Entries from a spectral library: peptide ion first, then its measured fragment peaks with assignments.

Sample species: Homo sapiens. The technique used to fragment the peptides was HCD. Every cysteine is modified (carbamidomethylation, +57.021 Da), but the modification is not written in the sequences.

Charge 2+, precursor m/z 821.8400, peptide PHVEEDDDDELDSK
[129.102,10] y1-H2O
[130.086,4] y1-NH3
[147.113,9] y1
[162.103,4]
[166.061,23]
[203.066,2] internal-DS
[207.124,15] a2
[209.140,11] internal-HV-CO
[216.134,6] y2-H2O
[229.118,4] internal-VE
[231.061,7] internal-DD
[234.145,43] y2
[235.119,100] b2
[237.134,11] internal-HV
[245.077,3] internal-ED
[288.203,3]
[331.161,4] y3-H2O
[334.187,14] b3
[340.150,3] internal-VEE-H2O
[348.166,3] internal-HVE-H2O
[349.172,25] y3
[358.161,4] internal-VEE
[360.104,16] internal-EDD
[366.177,3] internal-HVE
[394.172,4]
[444.245,2] y4-H2O
[462.255,16] y4
[463.229,5] b4
[473.188,5] internal-VEED
[475.130,3] internal-EDDD
[572.147,3]
[573.287,4] y5-H2O
[588.215,6]
[590.157,4]
[591.298,13] y5
[592.265,3]
[701.190,4]
[703.243,3]
[706.325,9] y6
[707.302,3] b6
[719.200,3]
[725.273,3]
[764.307,2] y13-H2O 2+
[773.313,14] y13 2+
[803.340,3] y7-H2O
[804.328,2]
[818.268,3]
[830.232,2]
[848.242,2]
[936.377,5] y8
[937.367,3]
[947.309,3]
[955.328,3]
[1051.406,5] y9
[1052.381,8] b9
[1084.368,3]
[1180.447,6] y10
[1181.427,9] b10
[1291.483,6] y11-H2O
[1309.491,16] y11
[1312.480,3]
[1390.548,2] y12-H2O
[1408.559,20] y12
[1410.539,3]
Reliability: almost certain

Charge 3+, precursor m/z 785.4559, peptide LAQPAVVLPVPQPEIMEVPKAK
[169.097,20] internal-PA
[169.134,12] internal-PV-CO
[185.129,23] b2
[197.128,9] internal-PV
[198.124,13] internal-QP-CO
[199.108,4] internal-PE-CO
[200.103,6] internal-AQ
[202.155,6]
[211.145,5] internal-LP
[218.150,4] y2
[226.119,69] internal-QP
[226.151,6]
[227.102,11] internal-PE
[268.166,41] internal-PAV
[270.181,5] internal-AVV
[310.213,10] internal-VLP
[313.187,27] b3
[339.239,13]
[340.185,6] internal-PEI
[351.204,5]
[367.234,53] internal-PAVV
[379.198,7]
[381.249,13]
[422.239,6] internal-PVPQ
[443.298,41] y4
[452.214,5] internal-PQPE
[452.328,12]
[478.266,7]
[480.319,37] internal-PAVVL
[481.333,7]
[535.324,4]
[542.366,10] y5
[563.357,4]
[571.319,30] y10 2+
[577.370,8] internal-PAVVLP
[580.345,13] b6
[591.351,5]
[593.403,5]
[600.273,5] internal-PEIME
[608.378,6]
[626.836,5] y11-NH3 2+
[666.354,7]
[671.414,8] y6
[676.441,15]
[679.414,16] b7
[683.874,49] y12 2+
[699.336,10] internal-PEIMEV
[781.933,10] y14 2+
[792.499,17] b8
[802.450,17] y7
[804.492,6]
[825.383,5]
[838.478,16] y15 2+
[915.535,13] y8
[924.452,11]
[988.618,8] b10
[1021.608,6]
[1022.092,8]
[1044.581,6] y9
[1120.566,8]
[1141.631,100] y10
[1366.743,61] y12
[1562.863,61] y14
[1675.958,7] y15
Reliability: almost certain

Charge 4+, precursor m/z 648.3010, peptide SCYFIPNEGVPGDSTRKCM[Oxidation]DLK
[110.071,34]
[116.070,18]
[120.080,21] immonium F
[126.054,8]
[129.102,39] y1-H2O
[130.086,9] y1-NH3
[133.085,7]
[136.075,19] immonium Y
[147.112,16] y1
[156.076,31]
[166.085,7]
[179.047,13]
[181.095,9]
[199.107,14]
[201.122,7]
[212.101,27]
[213.122,15]
[244.092,6]
[248.068,29] b2
[251.148,6]
[260.195,36] y2
[274.090,16]
[283.142,10]
[308.089,10]
[311.137,12]
[320.122,14]
[340.690,9]
[341.144,25] internal-PNE
[381.138,12]
[398.164,22] internal-PNEG
[411.131,26] b3
[453.892,8]
[469.238,13]
[475.225,34] y12 3+
[497.233,9] internal-PNEGV
[530.202,10] a4
[550.741,8]
[558.198,29] b4
[574.351,22]
[574.603,18]
[577.781,7] y9 2+
[582.741,16]
[607.284,7]
[615.293,8]
[621.375,6]
[625.120,56]
[625.370,49]
[639.276,13]
[640.630,10] y17 3+
[640.968,13] y17 3+ iso1
[643.287,7]
[653.265,7] b5-H2O
[663.805,8] y11 2+
[665.633,14]
[665.884,16]
[671.274,18]
[671.826,6]
[680.333,51] y12-CH4SO 2+
[703.334,9] y12-H2O 2+
[712.332,100] y12 2+
[790.375,13] y14 2+
[855.403,6]
[1068.438,7] b9
[1164.463,8]
Reliability: almost certain

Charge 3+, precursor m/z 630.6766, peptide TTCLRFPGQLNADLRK
[101.072,9] immonium Q
[110.072,14]
[115.087,7]
[120.081,21] immonium F
[129.103,22] y1-H2O
[130.086,35] y1-NH3
[133.043,18] immonium C(cam)
[136.076,17]
[147.113,12] y1
[155.082,8] internal-PG
[157.098,15]
[159.077,6]
[175.108,37] a2
[175.119,11]
[187.108,11]
[201.124,16] internal-DL-CO
[203.103,21] b2
[227.176,14]
[229.119,22] internal-DL
[230.096,8]
[243.134,19]
[258.091,9]
[272.124,52]
[283.141,7] internal-PGQ
[288.204,17]
[358.707,8] y6 2+
[360.213,8]
[371.193,10]
[374.701,9]
[416.298,58] y3
[420.221,10]
[430.219,8]
[442.194,8]
[499.215,6]
[501.750,8]
[516.286,9]
[531.268,11] b9 2+
[531.326,14] y4
[588.310,7]
[602.364,21] y5
[632.319,11] b5
[699.388,16]
[707.900,15] y12 2+
[716.406,62] y6
[748.390,6]
[755.928,7] y13-NH3 2+
[764.443,18] y13 2+
[779.390,12] b6
[780.409,20]
[829.493,23] y7
[831.433,7]
[835.945,31] y14-NH3 2+
[844.458,100] y14 2+
[859.428,15]
[868.464,6]
[894.979,9] y15 2+
[895.486,15] y15 2+ iso1
[933.462,17] b8
[1002.490,21]
[1014.569,7] y9
[1033.527,7] a9
[1061.520,35] b9
[1111.621,6] y10
[1272.619,14]
Reliability: almost certain

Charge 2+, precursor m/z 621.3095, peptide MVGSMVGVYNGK
[101.072,7]
[102.056,12]
[104.054,34] immonium M
[110.072,8]
[120.082,28]
[129.103,10] y1-H2O
[131.119,9]
[136.077,31] immonium Y
[143.119,4]
[147.114,10] y1
[155.082,4]
[157.098,8] internal-VG
[157.134,9]
[158.102,28]
[171.114,8]
[173.129,7]
[175.120,14]
[183.151,12]
[185.130,9]
[197.130,9]
[199.109,10]
[201.124,15]
[203.123,100] a2
[211.146,8]
[215.140,7]
[219.114,4]
[227.104,4]
[229.120,7]
[230.114,15]
[231.118,27] b2
[242.152,20]
[249.125,4]
[276.135,4]
[288.141,4] b3
[288.205,13]
[301.154,7] y3-NH3
[318.179,12] y3
[350.137,4]
[357.162,4] b4-H2O
[361.166,8]
[375.171,8] b4
[412.206,7]
[464.220,9] y4-NH3
[481.243,29] y4
[503.150,23]
[520.288,4]
[571.322,7]
[576.276,9]
[637.334,41] y6
[694.337,14]
[729.391,4]
[736.406,20] y7
[830.438,13]
[836.492,4]
[867.437,10] y8
[901.482,15]
[967.446,11]
[977.447,4]
[989.348,4]
[994.494,4]
[1000.553,22]
[1001.544,6]
[1011.499,49] y10
[1110.575,8] y11
Reliability: almost certain